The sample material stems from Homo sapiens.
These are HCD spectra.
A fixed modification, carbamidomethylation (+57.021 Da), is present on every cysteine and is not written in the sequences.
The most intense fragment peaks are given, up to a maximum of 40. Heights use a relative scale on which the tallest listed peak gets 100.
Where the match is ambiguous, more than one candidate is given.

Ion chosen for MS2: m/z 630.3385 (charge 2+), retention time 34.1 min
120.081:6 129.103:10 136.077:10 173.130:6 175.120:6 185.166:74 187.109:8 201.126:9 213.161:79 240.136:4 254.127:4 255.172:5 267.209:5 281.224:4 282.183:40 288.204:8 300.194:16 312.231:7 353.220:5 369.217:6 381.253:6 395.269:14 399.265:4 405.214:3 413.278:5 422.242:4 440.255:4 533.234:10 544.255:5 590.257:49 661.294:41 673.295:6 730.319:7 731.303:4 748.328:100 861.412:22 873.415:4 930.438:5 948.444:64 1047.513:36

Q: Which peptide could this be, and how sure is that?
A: VLVSLSAGGRDEG
Reliability: 99%

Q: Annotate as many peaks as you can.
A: SL-CO internal = 173.130, a2 = 185.166, VS internal = 187.109, SL internal = 201.126, b2 = 213.161, LVS-H2O internal = 282.183, LVS internal = 300.194, b3 = 312.231, b4-H2O = 381.253, b4 = 399.265, LVSL internal = 413.278, y5 = 533.234, y6 = 590.257, y7 = 661.294, y8-H2O = 730.319, y8-NH3 = 731.303, y8 = 748.328, y9 = 861.412, y10-H2O = 930.438, y10 = 948.444, y11 = 1047.513

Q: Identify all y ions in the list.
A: y5, y6, y7, y8, y9, y10 and y11.

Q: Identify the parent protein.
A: Annexin A4 (ANXA4, P09525), residues 151 to 163.